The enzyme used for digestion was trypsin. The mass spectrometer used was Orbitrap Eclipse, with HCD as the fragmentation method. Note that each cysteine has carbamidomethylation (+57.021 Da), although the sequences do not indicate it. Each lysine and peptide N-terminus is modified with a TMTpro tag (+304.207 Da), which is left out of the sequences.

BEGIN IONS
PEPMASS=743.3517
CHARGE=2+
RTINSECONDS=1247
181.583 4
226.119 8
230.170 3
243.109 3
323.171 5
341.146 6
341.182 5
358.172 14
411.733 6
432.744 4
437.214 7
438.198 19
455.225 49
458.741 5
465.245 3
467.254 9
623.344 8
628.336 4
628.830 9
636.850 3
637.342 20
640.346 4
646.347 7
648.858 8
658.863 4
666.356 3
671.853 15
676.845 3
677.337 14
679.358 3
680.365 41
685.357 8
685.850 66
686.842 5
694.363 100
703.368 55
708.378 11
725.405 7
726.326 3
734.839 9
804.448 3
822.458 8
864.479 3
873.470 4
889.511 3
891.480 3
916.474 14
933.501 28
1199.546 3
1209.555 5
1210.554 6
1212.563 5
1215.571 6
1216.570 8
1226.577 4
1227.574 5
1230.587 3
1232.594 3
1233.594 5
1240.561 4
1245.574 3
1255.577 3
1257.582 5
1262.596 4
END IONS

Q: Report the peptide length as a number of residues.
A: A total of 9 residues.

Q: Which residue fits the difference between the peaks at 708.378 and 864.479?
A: Between the peaks lies a gap of 156.101, matching arginine (R), for which the residue mass is 156.101.

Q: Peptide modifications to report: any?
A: Yes, report phosphorylation on S5.

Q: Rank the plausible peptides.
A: CSRRS(ph)PPQN, probability 0.99

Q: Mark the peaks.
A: 243.109 y2-H2O, 323.171 internal-PPQ, 341.146 y3-NH3, 358.172 y3, 432.744 b4++, 437.214 y4-H2O, 438.198 y4-NH3, 455.225 y4, 465.245 b1, 467.254 b5-H3PO4++, 628.336 b8-H3PO4++, 694.363 p-H3PO4++, 708.378 b3, 734.839 p-NH3++, 864.479 b4, 933.501 b5-H3PO4

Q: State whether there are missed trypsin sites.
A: Yes, 2; the enzyme did not cut after R3 and R4.

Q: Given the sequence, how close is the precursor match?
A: Referenced to the computed m/z of 743.3513, the error is +0.6 ppm.

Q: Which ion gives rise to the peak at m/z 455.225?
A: Assignment for m/z 455.225: y4, i.e. the last 4 residues (PPQN), charge 1+.

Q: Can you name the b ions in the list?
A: b1, b3 and b4.